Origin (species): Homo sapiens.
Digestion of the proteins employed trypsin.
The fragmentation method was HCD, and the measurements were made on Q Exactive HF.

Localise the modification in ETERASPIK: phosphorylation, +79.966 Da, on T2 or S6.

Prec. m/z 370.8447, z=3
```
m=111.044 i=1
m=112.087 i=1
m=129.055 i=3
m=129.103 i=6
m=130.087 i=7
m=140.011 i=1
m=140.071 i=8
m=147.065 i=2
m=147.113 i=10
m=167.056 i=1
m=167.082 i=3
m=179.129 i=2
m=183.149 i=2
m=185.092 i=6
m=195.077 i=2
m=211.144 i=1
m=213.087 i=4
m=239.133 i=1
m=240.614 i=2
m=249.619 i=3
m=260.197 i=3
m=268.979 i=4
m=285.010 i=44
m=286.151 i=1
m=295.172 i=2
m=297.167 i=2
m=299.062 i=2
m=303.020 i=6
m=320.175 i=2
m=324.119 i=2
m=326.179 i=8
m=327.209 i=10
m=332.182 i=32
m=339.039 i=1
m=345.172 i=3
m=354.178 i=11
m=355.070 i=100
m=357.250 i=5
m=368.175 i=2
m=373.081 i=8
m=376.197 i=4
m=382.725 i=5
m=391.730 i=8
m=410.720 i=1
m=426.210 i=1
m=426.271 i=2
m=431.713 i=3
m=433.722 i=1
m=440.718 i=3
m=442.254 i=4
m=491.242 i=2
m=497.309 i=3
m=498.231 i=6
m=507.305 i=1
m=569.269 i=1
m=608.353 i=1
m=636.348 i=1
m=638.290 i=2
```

There is a fit between y6++ at 376.197 and y7++ at 440.718 and S6, and none between y6++ at 376.197 and y7++ at 440.718 and T2. Result: site S6, ETERAS(+79.97)PIK.

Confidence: 99%
Peaks accounted for:
147.113,y1 +K
260.197,y2 +I
357.250,y3 +P
179.129,y3++
376.197,y6++ +RAS(+79.97)
440.718,y7++ +E
491.242,y8++ +T
129.103,y1-H2O
130.087,y1-NH3
426.271,y4-H3PO4
497.309,y5-H3PO4
327.209,y6-H3PO4++
391.730,y7-H3PO4++
431.713,y7-H2O++
442.254,y8-H3PO4++
213.087,b2-H2O
498.231,b4-H2O
249.619,b4-H2O++
569.269,b5-H2O
433.722,b8-H3PO4++
112.087,immonium R-NH3